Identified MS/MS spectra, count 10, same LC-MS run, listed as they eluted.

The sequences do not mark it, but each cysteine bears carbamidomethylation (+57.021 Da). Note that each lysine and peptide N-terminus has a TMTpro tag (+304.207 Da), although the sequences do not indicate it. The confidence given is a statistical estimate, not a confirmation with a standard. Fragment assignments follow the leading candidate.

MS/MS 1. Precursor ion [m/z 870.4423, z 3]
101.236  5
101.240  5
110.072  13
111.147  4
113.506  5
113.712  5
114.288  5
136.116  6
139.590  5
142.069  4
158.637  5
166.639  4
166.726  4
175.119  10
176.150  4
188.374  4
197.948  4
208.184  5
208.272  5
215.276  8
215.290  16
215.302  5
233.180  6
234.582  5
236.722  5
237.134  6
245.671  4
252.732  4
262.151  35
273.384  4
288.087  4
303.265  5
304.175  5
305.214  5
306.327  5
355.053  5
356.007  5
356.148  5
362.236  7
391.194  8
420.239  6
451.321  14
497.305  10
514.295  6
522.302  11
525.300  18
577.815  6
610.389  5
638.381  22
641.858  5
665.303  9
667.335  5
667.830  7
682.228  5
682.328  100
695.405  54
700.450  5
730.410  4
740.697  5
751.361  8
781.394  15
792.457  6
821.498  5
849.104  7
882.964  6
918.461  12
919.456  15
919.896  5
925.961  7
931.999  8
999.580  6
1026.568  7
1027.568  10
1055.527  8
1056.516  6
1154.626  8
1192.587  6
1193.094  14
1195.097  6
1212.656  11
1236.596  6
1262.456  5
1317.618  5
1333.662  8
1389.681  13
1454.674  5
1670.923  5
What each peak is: {"y6+": 682.33, "b4+": 695.41, "y2+": 262.15, "b3+": 638.38, "b2+": 525.30, "y7+": 781.39, "y8+ isotope": 919.46, "y13-CH4SO+": 1389.68, "Imm-H": 110.07, "y8+": 918.46, "b7+ isotope": 1027.57, "y1+": 175.12, "a2+": 497.31, "y6-NH3+": 665.30, "y3+": 391.19, "b8+": 1154.63, "b1+": 362.24, "b7+": 1026.57, "b5+": 792.46, "int. HV": 237.13, "b8++": 577.82, "tag ion": 305.21, "a3+": 610.39}
Ranked matches:
- GYLGPPHQGPPM[Oxidation]HHVPGHESR isolated at M+2 (prob. 0.98)
Formula: C109[13C]7H172N34[15N]2O31S
Source protein: Cleavage stimulation factor subunit 2 (CSTF2, P33240)
Residues the ladder does not order: P6-H7, G9-H13, P16-H18

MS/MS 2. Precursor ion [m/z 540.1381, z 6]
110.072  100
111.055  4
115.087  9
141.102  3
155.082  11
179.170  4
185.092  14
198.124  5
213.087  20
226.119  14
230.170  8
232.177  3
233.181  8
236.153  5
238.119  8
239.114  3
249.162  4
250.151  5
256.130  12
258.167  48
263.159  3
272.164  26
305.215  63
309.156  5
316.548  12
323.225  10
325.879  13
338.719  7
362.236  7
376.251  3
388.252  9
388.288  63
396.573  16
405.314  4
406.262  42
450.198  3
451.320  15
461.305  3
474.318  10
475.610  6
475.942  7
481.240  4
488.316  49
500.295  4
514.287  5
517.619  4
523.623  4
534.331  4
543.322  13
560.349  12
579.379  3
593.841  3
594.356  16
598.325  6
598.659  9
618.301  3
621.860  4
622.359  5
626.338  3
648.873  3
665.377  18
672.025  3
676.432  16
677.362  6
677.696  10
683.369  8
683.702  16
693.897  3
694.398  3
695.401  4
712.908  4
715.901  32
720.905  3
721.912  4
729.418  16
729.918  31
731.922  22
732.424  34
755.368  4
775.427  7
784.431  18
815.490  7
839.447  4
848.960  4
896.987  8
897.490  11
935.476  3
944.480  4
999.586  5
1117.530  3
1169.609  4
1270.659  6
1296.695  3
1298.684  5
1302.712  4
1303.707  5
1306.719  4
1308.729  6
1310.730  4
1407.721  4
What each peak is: {"Imm-H": 110.07, "tag ion": 305.22, "b3++": 488.32, "b1+": 406.26, "y10++": 715.90, "b2++": 272.16, "y11++": 784.43, "y9++": 665.38, "b5+++": 396.57, "y3+": 676.43, "y16+++ isotope": 683.70, "b5++": 594.36, "y1+": 451.32, "b2+": 543.32, "b3+++": 325.88, "int. PGT": 256.13, "y13++ isotope": 897.49, "y13+++ isotope": 598.66, "y13++": 896.99, "y16+++": 683.37, "int. PGT-H2O": 238.12, "y3++": 338.72, "y11-H2O++": 775.43, "y13+++": 598.33, "y6+": 999.59, "y8++ isotope": 622.36, "y6++": 500.30, "int. PGTPQ": 481.24, "b8-H2O++": 712.91, "y8++": 621.86, "b8++": 721.91, "y12-H2O++": 839.45, "y2+": 579.38, "b2-H2O++": 263.16, "int. PGTPQH": 618.30}
Ranked matches:
- THKPDPGTPQHTSSRPPEPQK isolated at M+1 (prob. 0.99)
Formula: C123[13C]21H231N35[15N]6O42
Source protein: Tight junction protein 2 (TJP2, Q9UDY2)
Residues the ladder does not order: P4-D5, P6-T8, P9-Q10, S14-R15, P16-E18

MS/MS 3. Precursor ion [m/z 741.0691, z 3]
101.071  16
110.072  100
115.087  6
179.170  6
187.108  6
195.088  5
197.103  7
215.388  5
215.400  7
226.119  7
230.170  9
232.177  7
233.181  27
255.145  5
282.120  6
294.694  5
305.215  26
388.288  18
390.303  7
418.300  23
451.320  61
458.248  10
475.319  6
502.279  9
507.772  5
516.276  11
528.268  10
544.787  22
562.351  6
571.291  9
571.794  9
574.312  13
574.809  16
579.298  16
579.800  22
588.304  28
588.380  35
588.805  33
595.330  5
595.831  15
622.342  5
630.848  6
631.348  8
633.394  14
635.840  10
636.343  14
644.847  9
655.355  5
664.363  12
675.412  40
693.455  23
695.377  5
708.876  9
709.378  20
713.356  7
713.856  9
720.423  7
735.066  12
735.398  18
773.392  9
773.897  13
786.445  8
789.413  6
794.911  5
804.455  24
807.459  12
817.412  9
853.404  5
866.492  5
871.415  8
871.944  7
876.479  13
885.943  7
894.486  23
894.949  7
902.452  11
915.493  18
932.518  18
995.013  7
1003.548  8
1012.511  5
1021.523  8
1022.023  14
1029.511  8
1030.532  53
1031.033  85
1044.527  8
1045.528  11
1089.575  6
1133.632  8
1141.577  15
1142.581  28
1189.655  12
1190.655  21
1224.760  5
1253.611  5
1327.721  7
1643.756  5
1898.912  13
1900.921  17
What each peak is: {"Imm-H": 110.07, "y1+": 451.32, "y3+": 675.41, "y2+": 588.38, "b10++ isotope": 588.81, "b10++": 588.30, "tag ion": 305.22, "y4+": 804.46, "b7+": 894.49, "b1+": 418.30, "b9++": 544.79, "b10-H2O++ isotope": 579.80, "y8+ isotope": 1190.66, "b12++ isotope": 709.38, "y5+": 932.52, "y5-NH3+": 915.49, "p-NH3+++ isotope": 735.40, "b10-H2O++": 579.30, "Imm-Q": 101.07, "y8++ isotope": 595.83, "b11-H2O++ isotope": 636.34, "b4+": 633.39, "b13++ isotope": 773.90, "b7-H2O+": 876.48, "b6+": 807.46, "y8+": 1189.66, "p-NH3+++": 735.07, "b8++": 516.28, "b11-H2O++": 635.84, "y5-NH3++": 458.25, "b12++": 708.88, "b13++": 773.39, "b11++": 644.85, "y4-H2O+": 786.45, "a1+": 390.30, "b5+": 720.42, "b3+": 562.35, "b2+": 475.32, "int. SHG": 282.12, "y8++": 595.33, "y2++": 294.69, "a7+": 866.49, "int. HG": 195.09}
Ranked matches:
- LGSASSSHGSIQESHK isolated at M+1 (prob. 0.99)
Formula: C81[13C]14H156N24[15N]4O32
Source protein: Calcium/calmodulin-dependent protein kinase type IV (CAMK4, Q16566)
Residues the ladder does not order: none

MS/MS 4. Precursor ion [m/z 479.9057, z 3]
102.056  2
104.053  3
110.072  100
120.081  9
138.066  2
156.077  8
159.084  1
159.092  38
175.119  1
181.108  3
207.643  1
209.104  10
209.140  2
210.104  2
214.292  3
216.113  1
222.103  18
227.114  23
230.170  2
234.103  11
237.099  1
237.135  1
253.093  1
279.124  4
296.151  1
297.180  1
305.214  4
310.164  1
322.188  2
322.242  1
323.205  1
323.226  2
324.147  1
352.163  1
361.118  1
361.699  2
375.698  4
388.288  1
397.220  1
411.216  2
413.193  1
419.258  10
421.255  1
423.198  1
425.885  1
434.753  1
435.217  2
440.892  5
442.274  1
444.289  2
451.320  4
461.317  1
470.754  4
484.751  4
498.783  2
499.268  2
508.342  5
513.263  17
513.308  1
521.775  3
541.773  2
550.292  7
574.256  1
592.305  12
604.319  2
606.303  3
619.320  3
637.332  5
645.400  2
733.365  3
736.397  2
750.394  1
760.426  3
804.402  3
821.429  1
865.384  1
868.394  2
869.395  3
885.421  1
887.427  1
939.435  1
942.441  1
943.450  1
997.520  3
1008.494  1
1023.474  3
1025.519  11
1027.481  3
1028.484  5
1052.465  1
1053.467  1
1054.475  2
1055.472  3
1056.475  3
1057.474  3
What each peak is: {"Imm-H": 110.07, "Imm-W": 159.09, "y2+": 227.11, "b6++": 513.26, "b6+": 1025.52, "y2-H2O+": 209.10, "Imm-F": 120.08, "b5++": 484.75, "tag ion": 305.21, "b3++": 375.70, "b3-NH3+": 733.37, "b7++": 606.30, "b4-NH3+": 804.40, "a6+": 997.52, "b4++": 411.22, "b2-NH3+": 604.32, "Imm-E": 102.06, "b4+": 821.43, "int. WH": 324.15, "int. WH-CO": 296.15, "b3+": 750.39, "b6-NH3+": 1008.49, "int. CEA": 361.12, "b1+": 461.32, "y3+": 413.19}
Ranked matches:
- RCEAFGWHA (prob. 0.98)
Formula: C58[13C]7H93N17[15N]2O16S
Source protein: Transketolase (TKT, P29401)
Residues the ladder does not order: C2-E3, H8-A9

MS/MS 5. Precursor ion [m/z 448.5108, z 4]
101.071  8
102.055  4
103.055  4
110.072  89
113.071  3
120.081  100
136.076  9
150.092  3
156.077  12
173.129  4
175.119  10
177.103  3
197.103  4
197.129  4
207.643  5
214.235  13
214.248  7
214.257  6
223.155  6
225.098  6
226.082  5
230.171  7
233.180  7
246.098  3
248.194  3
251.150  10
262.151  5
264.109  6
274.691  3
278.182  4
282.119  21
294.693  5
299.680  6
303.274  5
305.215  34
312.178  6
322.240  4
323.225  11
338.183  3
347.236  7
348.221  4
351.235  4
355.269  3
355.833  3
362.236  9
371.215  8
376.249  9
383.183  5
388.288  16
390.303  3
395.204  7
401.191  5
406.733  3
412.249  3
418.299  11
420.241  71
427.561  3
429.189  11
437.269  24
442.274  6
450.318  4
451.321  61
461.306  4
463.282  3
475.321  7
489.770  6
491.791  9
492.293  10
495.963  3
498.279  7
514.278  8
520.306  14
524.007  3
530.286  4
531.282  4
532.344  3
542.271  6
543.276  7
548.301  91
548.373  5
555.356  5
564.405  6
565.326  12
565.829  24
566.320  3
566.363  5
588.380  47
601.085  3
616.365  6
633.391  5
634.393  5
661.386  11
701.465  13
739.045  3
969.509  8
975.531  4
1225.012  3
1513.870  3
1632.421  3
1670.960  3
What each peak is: {"Imm-F": 120.08, "b2+": 548.30, "Imm-H": 110.07, "b1+": 420.24, "y1+": 451.32, "y2+": 588.38, "tag ion": 305.22, "y7++ isotope": 565.83, "int. GSH": 282.12, "a2+": 520.31, "y3+": 701.47, "y7++": 565.33, "b3+": 661.39, "int. FGSH": 429.19, "y6++ isotope": 492.29, "int. HL": 251.15, "y6++": 491.79, "Imm-Q": 101.07, "int. GSHL": 395.20, "int. SH": 225.10, "int. GSH-H2O": 264.11, "int. HL-CO": 223.16, "a3+ isotope": 634.39, "a3+": 633.39, "y2++": 294.69, "b2-H2O+": 530.29, "y3++": 351.24, "int. SH-CO": 197.10, "int. SHL": 338.18, "y5++": 463.28}
Ranked matches:
- DQIFGSHLHK isolated at M+1 (prob. 0.99)
Formula: C69[13C]14H130N18[15N]4O21
Source protein: Rho GTPase-activating protein 15 (ARHGAP15, Q53QZ3)
Residues the ladder does not order: S6-H7

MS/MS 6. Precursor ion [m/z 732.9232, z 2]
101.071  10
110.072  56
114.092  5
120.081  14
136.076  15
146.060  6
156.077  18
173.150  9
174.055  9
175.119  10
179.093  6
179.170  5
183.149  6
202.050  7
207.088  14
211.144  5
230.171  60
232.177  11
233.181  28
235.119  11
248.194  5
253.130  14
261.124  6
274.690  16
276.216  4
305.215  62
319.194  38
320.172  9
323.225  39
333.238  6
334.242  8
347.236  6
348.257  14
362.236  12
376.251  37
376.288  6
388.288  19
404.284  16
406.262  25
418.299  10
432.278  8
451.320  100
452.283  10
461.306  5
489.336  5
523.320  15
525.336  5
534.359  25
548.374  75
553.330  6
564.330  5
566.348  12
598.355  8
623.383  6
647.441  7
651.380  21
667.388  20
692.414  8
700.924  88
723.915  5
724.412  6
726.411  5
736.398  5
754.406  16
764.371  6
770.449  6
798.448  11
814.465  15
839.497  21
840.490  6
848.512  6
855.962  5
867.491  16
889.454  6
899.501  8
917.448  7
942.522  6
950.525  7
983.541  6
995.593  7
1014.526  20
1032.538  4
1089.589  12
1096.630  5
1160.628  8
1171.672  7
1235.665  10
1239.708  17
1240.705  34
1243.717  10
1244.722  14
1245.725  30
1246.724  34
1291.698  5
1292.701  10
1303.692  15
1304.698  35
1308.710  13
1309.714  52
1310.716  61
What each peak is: {"y1+": 451.32, "tag ion": 305.22, "b1+": 376.25, "b3+": 651.38, "b6+": 1014.53, "y4+": 814.47, "b2+": 523.32, "a1+": 348.26, "Imm-F": 120.08, "y6+": 1089.59, "y2+": 566.35, "b4+": 798.45, "Imm-Q": 101.07, "b5+": 899.50, "a4+": 770.45, "p-NH3++": 724.41, "y5+": 942.52, "a3+": 623.38, "p-H2O++": 723.92}
Ranked matches:
- AFQFTDK (prob. 0.98)
Formula: C56[13C]14H107N11[15N]4O18
Source protein: Peroxiredoxin-1 (PRDX1, Q06830)
Residues the ladder does not order: none

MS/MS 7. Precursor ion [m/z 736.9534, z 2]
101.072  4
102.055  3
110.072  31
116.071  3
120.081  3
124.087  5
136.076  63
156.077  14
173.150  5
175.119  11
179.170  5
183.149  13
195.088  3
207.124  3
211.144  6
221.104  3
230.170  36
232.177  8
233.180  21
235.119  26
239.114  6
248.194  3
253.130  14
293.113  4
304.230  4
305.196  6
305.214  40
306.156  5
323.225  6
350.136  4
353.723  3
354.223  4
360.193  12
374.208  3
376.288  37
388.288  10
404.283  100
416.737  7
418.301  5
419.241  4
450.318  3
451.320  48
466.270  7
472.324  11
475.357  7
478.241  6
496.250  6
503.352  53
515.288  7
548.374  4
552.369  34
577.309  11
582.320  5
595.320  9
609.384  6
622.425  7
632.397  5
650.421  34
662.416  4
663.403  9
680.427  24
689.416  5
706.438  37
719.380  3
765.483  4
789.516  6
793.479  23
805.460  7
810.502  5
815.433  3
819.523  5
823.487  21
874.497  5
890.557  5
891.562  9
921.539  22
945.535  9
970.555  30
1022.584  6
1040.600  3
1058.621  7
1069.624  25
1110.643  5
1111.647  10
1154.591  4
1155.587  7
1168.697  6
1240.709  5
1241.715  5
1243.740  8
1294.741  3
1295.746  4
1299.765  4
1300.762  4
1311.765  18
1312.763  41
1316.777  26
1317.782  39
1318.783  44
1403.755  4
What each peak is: {"b1+": 404.28, "b2+": 503.35, "y1+": 451.32, "tag ion": 305.21, "a1+": 376.29, "y2+": 552.37, "b3+": 650.42, "y5+": 970.56, "y6+": 1069.62, "y3+": 680.43, "b4+": 793.48, "b5+": 921.54, "y4+": 823.49, "y3-NH3+": 663.40, "a2+": 475.36, "a3+": 622.43, "b6+": 1022.58, "Imm-Q": 101.07, "y3-H2O+": 662.42, "a4+": 765.48, "Imm-F": 120.08}
Ranked matches:
- VVFE[Methyl]QTK (prob. 0.90)
Formula: C56[13C]14H115N11[15N]4O18
Source protein: Triosephosphate isomerase (TPI1, P60174)
Residues the ladder does not order: none

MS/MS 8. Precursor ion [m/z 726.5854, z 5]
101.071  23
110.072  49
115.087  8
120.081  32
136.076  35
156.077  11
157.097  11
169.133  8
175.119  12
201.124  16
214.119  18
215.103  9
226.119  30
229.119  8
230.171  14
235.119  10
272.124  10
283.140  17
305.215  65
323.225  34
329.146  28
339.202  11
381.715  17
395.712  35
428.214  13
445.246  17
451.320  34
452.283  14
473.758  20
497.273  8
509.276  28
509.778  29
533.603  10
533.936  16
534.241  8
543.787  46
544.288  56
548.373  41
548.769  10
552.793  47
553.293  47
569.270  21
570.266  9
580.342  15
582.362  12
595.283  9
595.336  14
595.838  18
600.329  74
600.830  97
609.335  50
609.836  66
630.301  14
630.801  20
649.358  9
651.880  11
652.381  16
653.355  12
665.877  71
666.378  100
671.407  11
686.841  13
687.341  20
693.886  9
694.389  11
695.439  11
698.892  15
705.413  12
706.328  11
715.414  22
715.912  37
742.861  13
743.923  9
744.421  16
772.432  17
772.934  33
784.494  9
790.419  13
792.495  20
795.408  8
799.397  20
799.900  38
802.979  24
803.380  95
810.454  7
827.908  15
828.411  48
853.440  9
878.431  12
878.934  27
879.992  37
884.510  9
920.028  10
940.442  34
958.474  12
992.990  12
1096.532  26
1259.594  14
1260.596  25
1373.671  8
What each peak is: {"b10++ isotope": 666.38, "b9-H2O++ isotope": 600.83, "y7+": 803.38, "b9-H2O++": 600.33, "b10++": 665.88, "b9++ isotope": 609.84, "tag ion": 305.22, "b8-H2O++ isotope": 544.29, "b9++": 609.34, "Imm-H": 110.07, "y15++ isotope": 828.41, "b8++ isotope": 553.29, "b8++": 552.79, "b8-H2O++": 543.79, "y14++ isotope": 799.90, "b11++ isotope": 715.91, "b4++": 395.71, "Imm-Y": 136.08, "y8+": 940.44, "b13++ isotope": 772.93, "int. PQ": 226.12, "b7++ isotope": 509.78, "int. GGVD": 329.15, "b7++": 509.28, "y16++ isotope": 878.93, "y10+": 1096.53, "y11+ isotope": 1260.60, "Imm-Q": 101.07, "b11++": 715.41, "y5+": 569.27, "y12++ isotope": 687.34, "y11++ isotope": 630.80, "b6++": 473.76, "y14++": 799.40, "int. VGG": 214.12, "b5++": 445.25, "int. GPQ": 283.14, "b13++": 772.43, "int. SL": 201.12, "b12++ isotope": 744.42, "y15++": 827.91, "y11+": 1259.59, "y11++": 630.30, "b4+": 790.42, "y12++": 686.84, "y16++": 878.43, "b3+": 653.36, "y1+": 175.12, "int. PQL": 339.20, "int. VG": 157.10, "y6+": 706.33, "int. GVD": 272.12, "int. HP": 235.12, "y10++": 548.77, "b12++": 743.92, "int. VD": 215.10, "int. DL": 229.12}
Ranked matches:
- YQGHVGASLIVGGVDLTGPQLYGVHPHGSYSR isolated at M+3 (prob. 0.99)
Formula: C157[13C]7H250N44[15N]2O47
Source protein: Proteasome subunit beta type-10 (PSMB10, P40306)
Residues the ladder does not order: Y1-G3, V14-L16, P19-Q20, G23-V24, G28-S31

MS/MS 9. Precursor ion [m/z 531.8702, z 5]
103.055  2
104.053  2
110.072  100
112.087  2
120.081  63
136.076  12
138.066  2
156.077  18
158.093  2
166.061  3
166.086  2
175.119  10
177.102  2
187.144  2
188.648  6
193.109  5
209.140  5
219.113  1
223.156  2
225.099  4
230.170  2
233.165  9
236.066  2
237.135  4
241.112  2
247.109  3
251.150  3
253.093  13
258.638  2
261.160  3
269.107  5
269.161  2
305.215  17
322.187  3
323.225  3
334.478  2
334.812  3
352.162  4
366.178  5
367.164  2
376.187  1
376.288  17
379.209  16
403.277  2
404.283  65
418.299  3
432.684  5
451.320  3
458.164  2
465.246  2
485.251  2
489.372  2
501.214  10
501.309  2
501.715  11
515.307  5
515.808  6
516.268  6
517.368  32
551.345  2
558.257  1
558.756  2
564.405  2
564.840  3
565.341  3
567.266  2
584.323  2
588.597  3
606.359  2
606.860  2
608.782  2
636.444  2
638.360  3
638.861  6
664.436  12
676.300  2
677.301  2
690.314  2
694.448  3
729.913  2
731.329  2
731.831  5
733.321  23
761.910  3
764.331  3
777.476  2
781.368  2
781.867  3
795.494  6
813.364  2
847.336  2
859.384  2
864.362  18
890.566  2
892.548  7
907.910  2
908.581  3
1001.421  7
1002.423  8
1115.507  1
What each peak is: {"Imm-H": 110.07, "b1+": 404.28, "Imm-F": 120.08, "b2+": 517.37, "y6+": 733.32, "y7+": 864.36, "a1+": 376.29, "tag ion": 305.22, "y3+": 379.21, "int. DH": 253.09, "Imm-Y": 136.08, "b3+": 664.44, "y8++ isotope": 501.72, "y8++": 501.21, "y1+": 175.12, "int. LF-CO": 233.17, "y8+ isotope": 1002.42, "b5+": 892.55, "y8+": 1001.42, "b8++ isotope": 638.86, "b6++ isotope": 515.81, "y4+": 516.27, "int. LDH": 366.18, "int. HM": 269.11, "y7++": 432.68, "int. HV-CO": 209.14, "b6++": 515.31, "int. HV": 237.14, "int. DH-CO": 225.10, "int. DHV": 352.16, "y8+++ isotope": 334.81, "b8++": 638.36, "y2+": 322.19, "b7++ isotope": 565.34, "int. IH": 251.15, "b7++": 564.84, "int. VM[Oxidation]": 247.11, "int. LF": 261.16, "y4++": 258.64, "y8+++": 334.48, "y5+ isotope": 677.30, "y1-NH3+": 158.09, "a3+": 636.44, "y5+": 676.30, "y6++": 367.16, "int. HM-CO": 241.11, "a2+": 489.37, "Imm-M": 104.05, "y7-NH3+": 847.34, "int. LDHV": 465.25, "Imm-R-NH3": 112.09, "int. IH-CO": 223.16, "int. FLD": 376.19}
Ranked matches:
- VLFLDHVM[Oxidation]YTIHMGCHGFR isolated at M+2 (prob. 0.99)
Formula: C114[13C]7H182N30[15N]2O29S3
Source protein: DNA-binding protein Ikaros (IKZF1, Q13422)
Residues the ladder does not order: L4-D5, Y9-I11

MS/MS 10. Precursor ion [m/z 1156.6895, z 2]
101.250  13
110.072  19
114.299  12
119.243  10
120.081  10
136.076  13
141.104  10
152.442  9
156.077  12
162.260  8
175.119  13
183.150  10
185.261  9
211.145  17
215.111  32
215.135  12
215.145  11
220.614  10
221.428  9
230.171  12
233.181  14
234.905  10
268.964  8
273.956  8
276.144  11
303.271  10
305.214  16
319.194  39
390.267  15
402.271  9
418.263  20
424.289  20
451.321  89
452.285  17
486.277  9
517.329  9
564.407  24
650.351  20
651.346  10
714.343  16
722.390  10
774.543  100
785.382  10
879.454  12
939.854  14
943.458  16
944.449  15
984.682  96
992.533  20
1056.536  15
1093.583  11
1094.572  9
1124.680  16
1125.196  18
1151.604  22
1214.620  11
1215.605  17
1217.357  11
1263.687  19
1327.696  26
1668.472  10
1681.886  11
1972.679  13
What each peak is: {"y4+": 774.54, "y6+": 984.68, "y1+": 451.32, "b10+": 1327.70, "y2+": 564.41, "b3-CH4SO+": 650.35, "a1+": 424.29, "b1+": 452.29, "tag ion": 305.21, "b3+": 714.34, "b6+": 943.46, "b7+": 1056.54, "b6-CH4SO+": 879.45, "b9+": 1214.62, "b8-CH4SO+": 1093.58, "Imm-F": 120.08, "b4+": 785.38}
Ranked matches:
- FM[Oxidation]DASALTGIPLPLIK isolated at M+1 (prob. 0.99)
Formula: C95[13C]14H181N19[15N]4O28S
Source protein: Cyclin-dependent kinase 2 (CDK2, P24941)
Residues the ladder does not order: M2-D3, S5-A6, T8-G9, P11-L12, P13-L14

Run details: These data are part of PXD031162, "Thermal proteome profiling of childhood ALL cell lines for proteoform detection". The analysed material came from Homo sapiens. Conditions of this sample: material: cells; health: childhood B cell precursor acute lymphoblastic leukemia; extract: soluble protein after heat treatment; fraction: 55. Peptides were produced with trypsin as the protease. Instrument used: Q Exactive HF. Fragmentation used: HCD.